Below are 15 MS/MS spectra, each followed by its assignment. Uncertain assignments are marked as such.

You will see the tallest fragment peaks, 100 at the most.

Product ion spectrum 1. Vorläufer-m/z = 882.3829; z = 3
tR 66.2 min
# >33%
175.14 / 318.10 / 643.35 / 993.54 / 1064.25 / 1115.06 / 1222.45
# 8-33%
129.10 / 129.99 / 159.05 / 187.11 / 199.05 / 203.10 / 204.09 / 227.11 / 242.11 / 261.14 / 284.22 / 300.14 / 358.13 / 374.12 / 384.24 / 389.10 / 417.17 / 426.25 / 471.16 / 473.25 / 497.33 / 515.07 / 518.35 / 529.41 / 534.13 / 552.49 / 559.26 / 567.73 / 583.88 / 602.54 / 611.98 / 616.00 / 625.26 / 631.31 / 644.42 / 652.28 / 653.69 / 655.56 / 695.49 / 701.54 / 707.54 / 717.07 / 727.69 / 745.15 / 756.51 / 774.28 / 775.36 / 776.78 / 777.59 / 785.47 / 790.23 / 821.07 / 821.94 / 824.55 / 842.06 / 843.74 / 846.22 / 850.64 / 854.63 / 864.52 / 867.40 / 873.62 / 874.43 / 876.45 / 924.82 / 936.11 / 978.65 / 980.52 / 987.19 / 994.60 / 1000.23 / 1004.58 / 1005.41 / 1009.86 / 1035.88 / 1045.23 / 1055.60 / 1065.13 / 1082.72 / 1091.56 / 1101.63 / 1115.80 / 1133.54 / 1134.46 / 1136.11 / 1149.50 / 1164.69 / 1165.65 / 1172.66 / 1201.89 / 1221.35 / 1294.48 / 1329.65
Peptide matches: unassigned

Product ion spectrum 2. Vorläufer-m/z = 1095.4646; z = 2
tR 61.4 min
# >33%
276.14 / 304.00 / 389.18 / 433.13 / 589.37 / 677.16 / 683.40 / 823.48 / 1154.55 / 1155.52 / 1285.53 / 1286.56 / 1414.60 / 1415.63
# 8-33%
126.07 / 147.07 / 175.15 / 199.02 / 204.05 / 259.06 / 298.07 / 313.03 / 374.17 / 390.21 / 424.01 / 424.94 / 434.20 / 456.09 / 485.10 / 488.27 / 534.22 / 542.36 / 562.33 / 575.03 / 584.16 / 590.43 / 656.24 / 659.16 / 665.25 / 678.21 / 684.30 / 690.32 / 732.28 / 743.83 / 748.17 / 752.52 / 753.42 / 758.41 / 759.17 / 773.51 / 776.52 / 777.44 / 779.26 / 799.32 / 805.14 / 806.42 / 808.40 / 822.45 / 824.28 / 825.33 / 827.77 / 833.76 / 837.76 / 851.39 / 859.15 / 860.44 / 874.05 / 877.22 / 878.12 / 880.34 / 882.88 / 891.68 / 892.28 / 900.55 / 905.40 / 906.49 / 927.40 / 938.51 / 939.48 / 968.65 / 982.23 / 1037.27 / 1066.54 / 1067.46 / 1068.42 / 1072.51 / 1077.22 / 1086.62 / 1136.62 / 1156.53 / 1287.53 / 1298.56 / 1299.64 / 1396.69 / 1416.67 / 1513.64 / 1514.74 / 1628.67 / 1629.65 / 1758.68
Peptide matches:
1. C[+71.0371]EEEDVEMSEDAYTVLTR: 0.75
2. something else: 0.25
Fragment ions: a1 = 147.07, y1 = 175.15, y2 = 276.14, b2 = 304.00, y3 = 389.18, y3 isotope = 390.21, b3 = 433.13, b3 isotope = 434.20, y4 = 488.27, y9^2 or a4 = 534.22, b4 = 562.33, y5 = 589.37, y5 isotope = 590.43, b5-H2O = 659.16, b5 = 677.16, b5 isotope = 678.21, y6 = 752.52, y7-NH3 = 806.42, y7 = 823.48, a7 = 877.22, b7 = 905.40, y8 = 938.51, y9 = 1067.46, precursor-H2O^2 = 1086.62, y10 = 1154.55, y10 isotope = 1155.52, y11 = 1285.53, y11 isotope = 1286.56, y12 = 1414.60, y12 isotope = 1415.63, y13 = 1513.64, y13 isotope = 1514.74, y14 = 1628.67

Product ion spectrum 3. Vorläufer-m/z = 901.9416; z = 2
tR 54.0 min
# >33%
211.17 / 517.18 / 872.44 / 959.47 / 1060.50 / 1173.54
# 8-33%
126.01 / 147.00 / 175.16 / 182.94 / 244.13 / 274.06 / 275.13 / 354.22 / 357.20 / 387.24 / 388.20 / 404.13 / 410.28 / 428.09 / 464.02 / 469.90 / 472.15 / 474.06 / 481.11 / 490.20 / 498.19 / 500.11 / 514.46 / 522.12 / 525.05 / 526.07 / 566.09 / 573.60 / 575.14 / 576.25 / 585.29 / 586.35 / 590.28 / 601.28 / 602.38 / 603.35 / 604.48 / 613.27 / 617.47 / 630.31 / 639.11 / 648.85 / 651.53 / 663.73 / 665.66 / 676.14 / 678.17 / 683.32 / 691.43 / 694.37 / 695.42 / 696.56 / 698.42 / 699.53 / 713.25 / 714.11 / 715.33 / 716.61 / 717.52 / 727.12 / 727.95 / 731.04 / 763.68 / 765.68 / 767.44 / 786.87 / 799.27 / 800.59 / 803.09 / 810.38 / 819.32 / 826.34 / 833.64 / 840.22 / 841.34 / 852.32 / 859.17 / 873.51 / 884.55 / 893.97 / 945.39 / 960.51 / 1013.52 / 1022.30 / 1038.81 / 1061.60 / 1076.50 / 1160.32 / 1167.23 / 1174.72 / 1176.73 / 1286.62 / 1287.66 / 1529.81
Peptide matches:
1. IC[+57.0215]NEILTSPC[+71.0371]SPEIR: 0.70
2. something else: 0.30
Fragment ions: y1 = 175.16, b2 = 274.06, b3 = 388.20, b4-NH3 = 500.11, b4 = 517.18, y5 = 601.28, a5 = 602.38, b5-NH3 = 613.27, b5 = 630.31, b7-H2O = 826.34, y7 = 872.44, y7 isotope = 873.51, y8 = 959.47, y8 isotope = 960.51, y9 = 1060.50, y9 isotope = 1061.60, y10 = 1173.54, y10 isotope = 1174.72, y11 = 1286.62, y11 isotope = 1287.66, y13 = 1529.81

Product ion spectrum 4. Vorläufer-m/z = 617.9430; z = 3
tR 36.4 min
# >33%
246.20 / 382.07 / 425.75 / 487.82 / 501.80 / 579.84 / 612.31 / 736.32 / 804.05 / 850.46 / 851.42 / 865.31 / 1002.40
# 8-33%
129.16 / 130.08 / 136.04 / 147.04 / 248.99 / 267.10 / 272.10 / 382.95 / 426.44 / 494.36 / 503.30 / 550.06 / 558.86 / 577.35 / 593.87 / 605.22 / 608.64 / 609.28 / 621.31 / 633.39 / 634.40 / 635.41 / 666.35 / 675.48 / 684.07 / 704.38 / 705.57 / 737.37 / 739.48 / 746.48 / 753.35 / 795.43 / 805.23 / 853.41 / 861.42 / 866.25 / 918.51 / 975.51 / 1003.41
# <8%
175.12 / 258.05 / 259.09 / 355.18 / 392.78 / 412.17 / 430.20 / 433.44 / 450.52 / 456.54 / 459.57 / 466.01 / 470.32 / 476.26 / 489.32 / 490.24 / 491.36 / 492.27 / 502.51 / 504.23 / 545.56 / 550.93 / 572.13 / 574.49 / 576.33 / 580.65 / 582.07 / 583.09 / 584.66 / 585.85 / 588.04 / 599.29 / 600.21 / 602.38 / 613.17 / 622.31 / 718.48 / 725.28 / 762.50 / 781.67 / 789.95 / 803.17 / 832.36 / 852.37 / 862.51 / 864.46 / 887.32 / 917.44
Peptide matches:
1. N[+0.9840]GRYEDEHPSYQEVK: 0.90
Modified residues: deamidation on N1
Fragment ions: y1-H2O = 129.16, imm Y = 136.04, y1 = 147.04, y2 = 246.20, y7^2 = 425.75, b4 = 492.27, y8^2 = 494.36, b8^2 = 501.80, y4 = 503.30, y9^2 = 558.86, y14^3 = 579.84, b10^2 = 593.87, precursor-H2O^3 = 612.31, b5 = 621.31, b5 isotope = 622.31, y5 = 666.35, b11^2 = 675.48, b6 = 736.32, b6 isotope = 737.37, b12^2 = 739.48, y6 = 753.35, y12^2 = 762.50, b13^2 = 804.05, y7 = 850.46, y7 isotope = 851.42, b14^2 = 853.41, b7 = 865.31, b7 isotope = 866.25, b8 = 1002.40, b8 isotope = 1003.41

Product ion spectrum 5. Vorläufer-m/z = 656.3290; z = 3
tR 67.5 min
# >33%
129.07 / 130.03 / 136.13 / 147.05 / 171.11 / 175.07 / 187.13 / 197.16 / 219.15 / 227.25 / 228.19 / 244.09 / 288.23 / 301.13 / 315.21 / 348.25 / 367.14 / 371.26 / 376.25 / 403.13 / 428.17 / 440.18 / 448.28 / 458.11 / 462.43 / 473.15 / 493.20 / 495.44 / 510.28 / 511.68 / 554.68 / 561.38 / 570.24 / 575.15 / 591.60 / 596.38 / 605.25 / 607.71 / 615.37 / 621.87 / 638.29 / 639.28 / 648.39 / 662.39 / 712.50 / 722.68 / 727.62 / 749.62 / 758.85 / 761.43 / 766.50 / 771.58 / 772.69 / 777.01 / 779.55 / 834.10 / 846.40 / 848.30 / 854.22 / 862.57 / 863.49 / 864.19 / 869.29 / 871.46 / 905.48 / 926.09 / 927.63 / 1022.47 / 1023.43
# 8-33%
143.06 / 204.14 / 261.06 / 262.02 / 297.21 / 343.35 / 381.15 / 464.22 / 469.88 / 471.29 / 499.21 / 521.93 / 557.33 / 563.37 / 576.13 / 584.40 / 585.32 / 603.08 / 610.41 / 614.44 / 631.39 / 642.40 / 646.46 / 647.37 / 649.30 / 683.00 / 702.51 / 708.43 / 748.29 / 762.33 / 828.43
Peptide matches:
1. VSQFLVDGVC[+57.0215]TVANC[+71.0371]VGK: 0.70
2. something else: 0.30
Fragment ions: y1 = 147.05, b2 = 187.13, y2 = 204.14, b3 = 315.21, y9^2 = 511.68, y10^2 = 561.38, y12^2 = 647.37, y6 = 662.39, y7 = 761.43, y7 isotope = 762.33, b8 = 846.40, y8 = 862.57, y9 = 1022.47, y9 isotope = 1023.43

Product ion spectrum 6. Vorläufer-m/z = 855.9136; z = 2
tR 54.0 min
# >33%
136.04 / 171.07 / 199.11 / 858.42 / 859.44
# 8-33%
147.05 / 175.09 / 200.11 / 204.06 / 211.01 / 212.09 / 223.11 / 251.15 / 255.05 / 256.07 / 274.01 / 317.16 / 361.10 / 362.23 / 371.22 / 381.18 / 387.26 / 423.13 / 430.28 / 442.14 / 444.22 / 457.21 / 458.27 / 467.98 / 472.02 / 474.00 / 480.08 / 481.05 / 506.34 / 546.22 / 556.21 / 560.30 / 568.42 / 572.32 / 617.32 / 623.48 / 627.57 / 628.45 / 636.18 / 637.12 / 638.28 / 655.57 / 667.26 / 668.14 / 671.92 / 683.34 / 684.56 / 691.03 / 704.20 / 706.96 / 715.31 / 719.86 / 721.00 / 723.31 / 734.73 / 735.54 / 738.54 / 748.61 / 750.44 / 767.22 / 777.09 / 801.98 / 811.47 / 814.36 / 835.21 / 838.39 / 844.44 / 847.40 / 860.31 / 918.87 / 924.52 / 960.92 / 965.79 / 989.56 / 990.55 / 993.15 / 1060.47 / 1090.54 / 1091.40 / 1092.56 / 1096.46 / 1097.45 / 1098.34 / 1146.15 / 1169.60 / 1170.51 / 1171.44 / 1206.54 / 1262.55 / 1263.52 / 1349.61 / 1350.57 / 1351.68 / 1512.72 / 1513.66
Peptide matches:
1. VVYSGDTMPC[+57.0215]E[+14.0157]ALVR: 0.90
Modified residues: carbamidomethylation on C10 and methylation on E11
Fragment ions: imm Y = 136.04, a2 = 171.07, y1 = 175.09, b2 = 199.11, b3 = 362.23, y3 = 387.26, y4 = 458.27, b5 = 506.34, b7-H2O = 704.20, y7 = 858.42, y7 isotope = 859.44, y8 = 989.56, y9 = 1090.54, y11 = 1262.55, y12 = 1349.61, y12 isotope = 1350.57, y13 = 1512.72

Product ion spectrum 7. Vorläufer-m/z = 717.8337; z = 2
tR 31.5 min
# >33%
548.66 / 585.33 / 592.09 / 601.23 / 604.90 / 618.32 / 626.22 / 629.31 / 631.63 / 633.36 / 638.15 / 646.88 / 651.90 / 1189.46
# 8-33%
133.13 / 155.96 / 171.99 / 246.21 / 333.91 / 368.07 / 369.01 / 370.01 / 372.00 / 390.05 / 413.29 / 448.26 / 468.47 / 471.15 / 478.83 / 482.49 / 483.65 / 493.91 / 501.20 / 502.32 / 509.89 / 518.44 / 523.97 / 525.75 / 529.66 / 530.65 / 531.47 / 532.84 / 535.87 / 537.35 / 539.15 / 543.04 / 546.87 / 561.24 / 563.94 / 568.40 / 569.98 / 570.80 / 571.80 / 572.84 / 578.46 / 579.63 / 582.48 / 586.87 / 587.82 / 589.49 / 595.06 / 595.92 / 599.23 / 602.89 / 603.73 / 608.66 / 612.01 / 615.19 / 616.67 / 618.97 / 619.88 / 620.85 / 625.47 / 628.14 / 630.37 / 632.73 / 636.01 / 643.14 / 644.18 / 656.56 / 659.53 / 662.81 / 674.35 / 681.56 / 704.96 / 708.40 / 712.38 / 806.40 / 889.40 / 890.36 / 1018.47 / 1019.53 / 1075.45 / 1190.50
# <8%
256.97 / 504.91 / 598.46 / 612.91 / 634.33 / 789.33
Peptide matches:
1. SREQQPYEGNIN: 0.99
Modified residues: none
Cleavage: one end was not made by the enzyme
Fragment ions: y1 = 133.13, y2 = 246.21, b4 = 501.20, b4 isotope = 502.32, b5 = 629.31, b5 isotope = 630.37, b11^2 = 651.90, y11^2 = 674.35, y7-NH3 = 789.33, y7 = 806.40, b7 = 889.40, b7 isotope = 890.36, b8 = 1018.47, b8 isotope = 1019.53, b9 = 1075.45, b10 = 1189.46, b10 isotope = 1190.50

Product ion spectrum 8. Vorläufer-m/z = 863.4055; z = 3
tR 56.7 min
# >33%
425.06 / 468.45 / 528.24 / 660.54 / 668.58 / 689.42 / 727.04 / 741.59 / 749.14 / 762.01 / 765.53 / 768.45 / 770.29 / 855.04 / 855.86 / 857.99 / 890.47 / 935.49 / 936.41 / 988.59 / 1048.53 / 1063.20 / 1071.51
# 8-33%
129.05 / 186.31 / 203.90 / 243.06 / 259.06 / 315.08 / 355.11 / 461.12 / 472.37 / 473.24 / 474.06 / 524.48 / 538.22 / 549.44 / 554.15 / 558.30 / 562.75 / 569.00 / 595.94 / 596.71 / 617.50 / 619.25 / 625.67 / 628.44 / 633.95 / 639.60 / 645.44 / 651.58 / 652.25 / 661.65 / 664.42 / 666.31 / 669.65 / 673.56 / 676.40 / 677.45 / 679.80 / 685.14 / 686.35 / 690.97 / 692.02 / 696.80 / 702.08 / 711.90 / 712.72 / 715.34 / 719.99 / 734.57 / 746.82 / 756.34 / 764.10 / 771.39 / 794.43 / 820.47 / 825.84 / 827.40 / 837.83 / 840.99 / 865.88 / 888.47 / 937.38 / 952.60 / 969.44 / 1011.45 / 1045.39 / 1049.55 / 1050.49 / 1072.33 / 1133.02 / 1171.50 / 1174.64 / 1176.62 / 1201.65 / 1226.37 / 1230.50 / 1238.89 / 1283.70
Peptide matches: no peptide assigned

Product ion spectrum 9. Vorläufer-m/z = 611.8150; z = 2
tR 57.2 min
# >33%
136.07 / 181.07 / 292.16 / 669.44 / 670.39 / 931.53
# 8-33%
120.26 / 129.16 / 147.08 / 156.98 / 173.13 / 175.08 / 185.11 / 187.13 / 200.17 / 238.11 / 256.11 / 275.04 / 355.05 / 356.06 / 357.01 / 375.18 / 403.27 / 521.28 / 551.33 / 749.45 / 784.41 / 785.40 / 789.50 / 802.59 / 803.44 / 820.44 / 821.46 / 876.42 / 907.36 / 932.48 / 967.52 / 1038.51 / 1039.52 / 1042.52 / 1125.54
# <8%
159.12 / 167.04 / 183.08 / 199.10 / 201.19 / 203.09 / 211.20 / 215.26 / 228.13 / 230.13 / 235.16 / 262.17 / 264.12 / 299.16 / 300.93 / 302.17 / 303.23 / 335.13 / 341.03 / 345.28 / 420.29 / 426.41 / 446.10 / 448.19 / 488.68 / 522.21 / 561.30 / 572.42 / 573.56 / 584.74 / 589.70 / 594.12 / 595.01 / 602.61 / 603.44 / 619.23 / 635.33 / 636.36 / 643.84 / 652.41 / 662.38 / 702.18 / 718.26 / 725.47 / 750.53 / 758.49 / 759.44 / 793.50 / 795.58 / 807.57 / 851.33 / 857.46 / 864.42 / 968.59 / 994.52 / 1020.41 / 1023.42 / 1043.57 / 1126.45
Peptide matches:
1. PSAFASTLC[+57.0215]LR: 0.99
Modified residues: carbamidomethylation on C9
Fragment ions: a2 or y1-H2O = 156.98, b2-H2O = 167.04, y1 = 175.08, b2 = 185.11, a3 = 228.13, b3-H2O = 238.11, b3 = 256.11, a4 or y6^2 = 375.18, b4 = 403.27, y3 = 448.19, y6 = 749.45, y6 isotope = 750.53, y7 = 820.44, y8 = 967.52, y8 isotope = 968.59, y9 = 1038.51, y9 isotope = 1039.52, y10 = 1125.54, y10 isotope = 1126.45

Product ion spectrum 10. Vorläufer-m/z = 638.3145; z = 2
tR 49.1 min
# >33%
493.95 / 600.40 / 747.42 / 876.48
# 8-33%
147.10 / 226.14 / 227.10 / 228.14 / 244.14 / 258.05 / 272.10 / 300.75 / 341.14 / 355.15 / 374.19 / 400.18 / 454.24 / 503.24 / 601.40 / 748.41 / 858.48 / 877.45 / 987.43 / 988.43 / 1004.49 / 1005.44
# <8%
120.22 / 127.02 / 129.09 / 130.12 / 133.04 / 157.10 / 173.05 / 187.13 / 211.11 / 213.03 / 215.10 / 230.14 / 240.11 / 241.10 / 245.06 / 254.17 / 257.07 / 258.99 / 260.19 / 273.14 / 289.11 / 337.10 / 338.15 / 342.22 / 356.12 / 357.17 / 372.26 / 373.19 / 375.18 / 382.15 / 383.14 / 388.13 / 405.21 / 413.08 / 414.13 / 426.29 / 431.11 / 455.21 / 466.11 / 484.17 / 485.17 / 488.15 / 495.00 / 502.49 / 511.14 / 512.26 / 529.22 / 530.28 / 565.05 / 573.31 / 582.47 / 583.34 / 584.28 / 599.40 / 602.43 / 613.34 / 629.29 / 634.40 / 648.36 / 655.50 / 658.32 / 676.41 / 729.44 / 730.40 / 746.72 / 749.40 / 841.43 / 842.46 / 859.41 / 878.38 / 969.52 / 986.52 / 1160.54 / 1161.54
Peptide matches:
1. N[+0.9840]GVQEFPENIK: 0.99
Modified residues: deamidation on N1
Fragment ions: imm F = 120.22, y1-H2O = 129.09, y1 = 147.10, b2 = 173.05, a3 = 244.14, b3-H2O = 254.17, y2 = 260.19, b3 = 272.10, y5^2 = 300.75, y3-NH3 = 357.17, a4 = 372.26, y3 = 374.19, y3 isotope = 375.18, b4-H2O = 382.15, b4-NH3 = 383.14, b4 = 400.18, y8-H2O^2 = 493.95, y4 = 503.24, b5-H2O = 511.14, b5-NH3 = 512.26, b5 = 529.22, b5 isotope = 530.28, y5-NH3 = 583.34, y5-NH3 isotope = 584.28, y5 = 600.40, y5 isotope = 601.40, b6-H2O = 658.32, b6 = 676.41, y6-H2O = 729.44, y6-NH3 = 730.40, y6 = 747.42, y6 isotope = 748.41, y7-H2O = 858.48, y7 = 876.48, y7 isotope = 877.45, y8-H2O = 986.52, y8-NH3 = 987.43, y8-NH3 isotope = 988.43, y8 = 1004.49, y8 isotope = 1005.44, y10 = 1160.54, y10 isotope = 1161.54

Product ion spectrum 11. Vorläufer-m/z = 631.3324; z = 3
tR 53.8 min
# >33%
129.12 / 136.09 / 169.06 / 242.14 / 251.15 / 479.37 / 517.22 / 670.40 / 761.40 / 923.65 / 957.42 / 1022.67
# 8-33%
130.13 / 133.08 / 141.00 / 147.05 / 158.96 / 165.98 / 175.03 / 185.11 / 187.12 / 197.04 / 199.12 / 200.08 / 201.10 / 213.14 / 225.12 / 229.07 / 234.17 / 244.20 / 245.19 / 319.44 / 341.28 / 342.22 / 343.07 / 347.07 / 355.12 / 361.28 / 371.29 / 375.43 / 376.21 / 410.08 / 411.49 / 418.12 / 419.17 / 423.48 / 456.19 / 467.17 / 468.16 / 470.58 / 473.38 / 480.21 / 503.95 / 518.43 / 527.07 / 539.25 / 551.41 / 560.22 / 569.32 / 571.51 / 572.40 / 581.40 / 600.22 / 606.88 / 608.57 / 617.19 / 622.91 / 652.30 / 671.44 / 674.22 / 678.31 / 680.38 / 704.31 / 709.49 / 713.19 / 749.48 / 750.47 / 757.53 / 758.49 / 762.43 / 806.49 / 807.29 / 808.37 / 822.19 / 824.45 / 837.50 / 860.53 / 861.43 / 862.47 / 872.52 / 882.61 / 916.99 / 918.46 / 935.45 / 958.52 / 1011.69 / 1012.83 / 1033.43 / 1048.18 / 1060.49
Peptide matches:
1. ADPAIKEPLPVEDVC[+71.0371]PK: 0.75
2. something else: 0.25
Fragment ions: y1-H2O = 129.12, y1 = 147.05, b2-H2O = 169.06, b2 = 187.12, y2 = 244.20, b4 = 355.12, y3 = 418.12, y8^2 = 479.37, y4 = 517.22, y12^2 = 713.19, y6 = 761.40, y6 isotope = 762.43, y7 = 860.53, b9 = 935.45, y8 = 957.42, y8 isotope = 958.52

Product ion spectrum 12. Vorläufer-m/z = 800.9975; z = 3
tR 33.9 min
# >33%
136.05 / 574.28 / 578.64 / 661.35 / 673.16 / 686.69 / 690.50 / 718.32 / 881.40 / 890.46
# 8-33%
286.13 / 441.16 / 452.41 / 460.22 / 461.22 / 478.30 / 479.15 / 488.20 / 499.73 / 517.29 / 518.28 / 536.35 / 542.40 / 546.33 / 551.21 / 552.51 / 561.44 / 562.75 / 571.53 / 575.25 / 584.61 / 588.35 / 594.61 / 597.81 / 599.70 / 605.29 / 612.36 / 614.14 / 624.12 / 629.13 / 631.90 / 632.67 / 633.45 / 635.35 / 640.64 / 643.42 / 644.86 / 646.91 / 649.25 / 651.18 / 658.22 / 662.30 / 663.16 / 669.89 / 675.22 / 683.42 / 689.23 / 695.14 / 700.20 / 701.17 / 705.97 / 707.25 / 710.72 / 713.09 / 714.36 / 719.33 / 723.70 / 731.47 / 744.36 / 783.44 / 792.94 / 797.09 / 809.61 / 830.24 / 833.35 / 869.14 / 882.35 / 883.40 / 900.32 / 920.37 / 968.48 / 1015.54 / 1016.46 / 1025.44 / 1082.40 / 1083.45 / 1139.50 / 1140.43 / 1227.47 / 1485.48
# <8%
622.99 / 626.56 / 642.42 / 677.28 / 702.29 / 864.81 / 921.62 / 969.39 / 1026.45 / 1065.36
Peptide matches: unassigned

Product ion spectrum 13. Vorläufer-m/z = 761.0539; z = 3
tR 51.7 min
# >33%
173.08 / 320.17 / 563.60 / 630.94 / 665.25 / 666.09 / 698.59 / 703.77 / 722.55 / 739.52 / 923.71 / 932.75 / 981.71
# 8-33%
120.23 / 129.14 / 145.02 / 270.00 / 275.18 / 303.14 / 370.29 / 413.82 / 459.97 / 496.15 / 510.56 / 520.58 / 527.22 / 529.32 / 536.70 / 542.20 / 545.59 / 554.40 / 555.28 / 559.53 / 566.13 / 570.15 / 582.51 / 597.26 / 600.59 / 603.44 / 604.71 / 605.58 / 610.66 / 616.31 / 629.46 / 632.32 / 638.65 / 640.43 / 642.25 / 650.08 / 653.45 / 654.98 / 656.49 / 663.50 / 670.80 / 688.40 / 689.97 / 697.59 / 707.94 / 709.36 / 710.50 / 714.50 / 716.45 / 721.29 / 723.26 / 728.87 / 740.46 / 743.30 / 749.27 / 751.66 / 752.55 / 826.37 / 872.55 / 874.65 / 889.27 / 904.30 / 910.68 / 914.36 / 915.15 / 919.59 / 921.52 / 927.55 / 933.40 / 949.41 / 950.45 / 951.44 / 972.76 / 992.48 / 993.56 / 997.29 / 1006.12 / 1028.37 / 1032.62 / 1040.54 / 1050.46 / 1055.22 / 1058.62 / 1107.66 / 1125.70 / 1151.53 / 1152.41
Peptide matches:
1. TAFPSKLETT[+79.9663]PTTSPLPERK: 0.90
Modified residues: phosphorylation on T10
Fragment ions: imm F = 120.23, y1-H2O = 129.14, b2 = 173.08, y2 = 303.14, b3 = 320.17, y4 = 529.32, y10^2 = 563.60, b6 = 632.32, y17^3 = 654.98, y18^3 = 703.77, y6 = 739.52, y6 isotope = 740.46, y8 = 927.55, y17-H3PO4^2 or y16^2 = 932.75, y17^2 = 981.71, y18^2 = 1055.22, y10 = 1125.70

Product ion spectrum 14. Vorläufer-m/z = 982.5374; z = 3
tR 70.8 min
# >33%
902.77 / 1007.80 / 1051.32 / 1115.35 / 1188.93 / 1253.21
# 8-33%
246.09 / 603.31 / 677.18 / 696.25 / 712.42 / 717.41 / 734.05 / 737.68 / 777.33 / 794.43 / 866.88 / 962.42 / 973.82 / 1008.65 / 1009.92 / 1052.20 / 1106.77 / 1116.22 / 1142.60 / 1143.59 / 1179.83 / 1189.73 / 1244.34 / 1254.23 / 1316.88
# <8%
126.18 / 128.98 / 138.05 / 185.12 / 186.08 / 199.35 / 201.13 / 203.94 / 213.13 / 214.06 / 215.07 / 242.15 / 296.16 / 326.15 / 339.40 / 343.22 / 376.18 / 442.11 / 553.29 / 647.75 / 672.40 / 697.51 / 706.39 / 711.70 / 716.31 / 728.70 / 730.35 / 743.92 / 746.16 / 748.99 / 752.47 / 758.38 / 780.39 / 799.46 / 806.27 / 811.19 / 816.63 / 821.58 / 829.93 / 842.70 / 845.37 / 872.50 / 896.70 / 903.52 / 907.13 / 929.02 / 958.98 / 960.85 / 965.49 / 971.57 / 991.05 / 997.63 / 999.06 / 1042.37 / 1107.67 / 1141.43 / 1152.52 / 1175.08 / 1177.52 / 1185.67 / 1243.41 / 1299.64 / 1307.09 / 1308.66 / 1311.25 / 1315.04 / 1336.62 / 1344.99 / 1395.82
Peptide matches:
1. VTIQQFQSPLPIQIPSSQATRGPQPGR[+14.0157]: 0.75
2. VTIQQFQSPLPIQIPSSQATR[+14.0157]GPQPGR: 0.10
3. something else: 0.15
Fragment ions (best match): b2 = 201.13, y2 = 246.09, b3-H2O = 296.16, y3 = 343.22, b5-NH3 = 553.29, y13^2 = 677.18, b6 = 717.41, b7 = 845.37, y17^2 = 902.77, y19^2 = 1007.80, y20^2 = 1051.32, y21^2 = 1115.35, b10 = 1142.60, y22-H2O^2 = 1179.83, y22^2 = 1188.93, y24^2 = 1316.88

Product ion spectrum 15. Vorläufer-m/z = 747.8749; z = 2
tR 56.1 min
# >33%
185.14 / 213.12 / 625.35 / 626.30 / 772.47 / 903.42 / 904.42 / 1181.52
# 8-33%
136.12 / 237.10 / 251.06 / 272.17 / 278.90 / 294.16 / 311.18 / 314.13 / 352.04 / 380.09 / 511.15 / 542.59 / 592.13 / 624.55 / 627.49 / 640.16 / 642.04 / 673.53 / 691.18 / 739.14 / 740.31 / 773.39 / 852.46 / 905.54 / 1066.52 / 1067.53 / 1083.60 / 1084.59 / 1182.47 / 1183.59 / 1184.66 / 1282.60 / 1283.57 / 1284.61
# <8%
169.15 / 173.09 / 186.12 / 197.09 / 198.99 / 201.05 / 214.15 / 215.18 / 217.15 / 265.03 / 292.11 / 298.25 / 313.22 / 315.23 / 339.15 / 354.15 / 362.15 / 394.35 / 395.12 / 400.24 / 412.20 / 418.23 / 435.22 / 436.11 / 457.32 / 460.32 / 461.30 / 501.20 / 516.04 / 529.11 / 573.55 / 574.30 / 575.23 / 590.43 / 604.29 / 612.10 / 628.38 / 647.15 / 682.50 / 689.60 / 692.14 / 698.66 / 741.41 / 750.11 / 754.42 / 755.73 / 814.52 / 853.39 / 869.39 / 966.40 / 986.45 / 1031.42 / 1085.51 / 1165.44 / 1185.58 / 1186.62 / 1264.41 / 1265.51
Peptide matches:
1. VLTN[+0.9840]YMFPQQPR: 0.98
Modified residues: deamidation on N4
Fragment ions: imm Y = 136.12, a2 = 185.14, b2 = 213.12, y2 = 272.17, b3 = 314.13, y3 = 400.24, b4-NH3 = 412.20, b5-H2O = 574.30, y5 = 625.35, y5 isotope = 626.30, y10^2 = 642.04, precursor-H2O^2 = 739.14, y6-H2O = 754.42, y6 = 772.47, y6 isotope = 773.39, b7-H2O = 852.46, y7 = 903.42, y8 = 1066.52, y8 isotope = 1067.53, y9 = 1181.52, y9 isotope = 1182.47, y10-NH3 = 1265.51, y10 = 1282.60, y10 isotope = 1283.57

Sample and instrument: Species sampled: Homo sapiens. Sample conditions: strain: HEK293T; material: cells; treatment: biotin; extract: streptavidin pull-down of biotinylated proteins. Proteolysis was carried out with trypsin. Note that the data were acquired on Orbitrap Fusion with HCD fragmentation. Expect fragment mass errors of up to 0.5 m/z.